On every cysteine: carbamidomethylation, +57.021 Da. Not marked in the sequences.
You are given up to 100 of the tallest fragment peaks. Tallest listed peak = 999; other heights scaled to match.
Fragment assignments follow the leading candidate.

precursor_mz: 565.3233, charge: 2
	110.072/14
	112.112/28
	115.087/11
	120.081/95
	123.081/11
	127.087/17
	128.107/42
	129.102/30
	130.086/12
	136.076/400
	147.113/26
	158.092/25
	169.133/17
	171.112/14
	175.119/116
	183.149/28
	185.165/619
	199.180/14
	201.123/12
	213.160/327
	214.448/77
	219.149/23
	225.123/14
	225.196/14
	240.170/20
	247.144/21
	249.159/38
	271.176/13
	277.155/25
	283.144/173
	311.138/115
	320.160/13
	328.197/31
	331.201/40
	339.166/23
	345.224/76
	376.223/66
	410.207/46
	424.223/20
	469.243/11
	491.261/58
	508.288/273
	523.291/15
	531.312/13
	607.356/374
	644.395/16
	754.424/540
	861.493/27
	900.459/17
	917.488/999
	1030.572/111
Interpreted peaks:
* 917.488 = y7
* 185.165 = a2
* 754.424 = y6
* 136.076 = Imm-Y
* 607.356 = y5
* 213.160 = b2
* 508.288 = y4
* 283.144 = internal YF-CO
* 175.119 = y1
* 311.138 = internal YF
* 1030.572 = y8
* 120.081 = Imm-F
* 345.224 = y3
* 376.223 = b3
* 491.261 = y4-NH3
* 410.207 = internal YFV
* 249.159 = internal LY-CO
* 328.197 = y3-NH3
* 277.155 = internal LY
* 158.092 = y1-NH3
* 219.149 = internal FV-CO
* 247.144 = internal FV
* 424.223 = internal LYF
* 900.459 = y7-NH3
* 523.291 = b4
* 171.112 = internal GL
* 320.160 = internal VYG
* 271.176 = y2-NH3
Peptide matches:
#1 VLYFVYGLR (prob. 99%)
Modified residues: none | Formula: C57H84N12O12 | Error: -1.0 ppm | Intensity explained: 90% | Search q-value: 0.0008 | Observed mass: 1128.632 Da | Order not shown by the fragments: G7-L8

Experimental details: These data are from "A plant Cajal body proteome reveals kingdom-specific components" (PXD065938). The sample under study is from Nicotiana benthamiana. Experimental condition: material: leaf; extract: streptavidin-enriched biotinylated proteins; treatment: biotin labelling; method: Q Exactive HF, top7; pooled peak list. The proteins underwent trypsin digestion. Fragment peaks have been charge-reduced to 1+ wherever their charge could be determined.